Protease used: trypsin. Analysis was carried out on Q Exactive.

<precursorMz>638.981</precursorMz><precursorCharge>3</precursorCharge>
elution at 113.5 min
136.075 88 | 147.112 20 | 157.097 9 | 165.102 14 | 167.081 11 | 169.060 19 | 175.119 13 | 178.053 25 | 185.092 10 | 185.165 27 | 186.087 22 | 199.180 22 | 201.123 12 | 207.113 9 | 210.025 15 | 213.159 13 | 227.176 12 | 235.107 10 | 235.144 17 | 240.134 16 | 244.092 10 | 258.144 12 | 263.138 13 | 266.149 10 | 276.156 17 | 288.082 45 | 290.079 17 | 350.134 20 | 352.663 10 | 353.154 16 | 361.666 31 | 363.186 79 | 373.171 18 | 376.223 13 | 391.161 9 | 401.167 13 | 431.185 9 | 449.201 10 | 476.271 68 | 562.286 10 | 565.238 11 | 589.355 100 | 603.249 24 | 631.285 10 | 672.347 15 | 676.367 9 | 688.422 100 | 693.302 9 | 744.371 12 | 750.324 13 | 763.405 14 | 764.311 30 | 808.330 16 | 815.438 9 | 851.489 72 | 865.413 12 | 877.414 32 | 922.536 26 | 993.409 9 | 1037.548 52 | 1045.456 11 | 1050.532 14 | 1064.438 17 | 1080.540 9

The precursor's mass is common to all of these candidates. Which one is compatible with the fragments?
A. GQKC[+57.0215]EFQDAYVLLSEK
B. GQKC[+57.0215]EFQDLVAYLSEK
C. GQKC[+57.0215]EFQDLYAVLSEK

It is A, GQKC[+57.0215]EFQDAYVLLSEK. Totals of matched b and y ions: 15 for A, 11 for B and 11 for C.

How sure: very strong, 99%
Annotated peaks:
136.075	imm Y
147.112	y1
169.060	b2-17
185.165	VL-28 internal
186.087	b2
199.180	LL-28 internal
201.123	LS internal
207.113	AY-28 internal
213.159	VL internal
227.176	LL internal
235.107	AY internal
235.144	YV-28 internal
244.092	QD internal
258.144	y2-18
263.138	YV internal
276.156	y2
290.079	C[+57.0215]E internal
350.134	DAY internal
363.186	y3
376.223	YVL internal
391.161	FQD internal
431.185	b7-17(2+)
449.201	DAYV internal
476.271	y4
565.238	KC[+57.0215]EF internal
589.355	y5
603.249	b5
688.422	y6
750.324	b6
851.489	y7
865.413	y14(2+)
922.536	y8
993.409	b8
1037.548	y9
1064.438	b9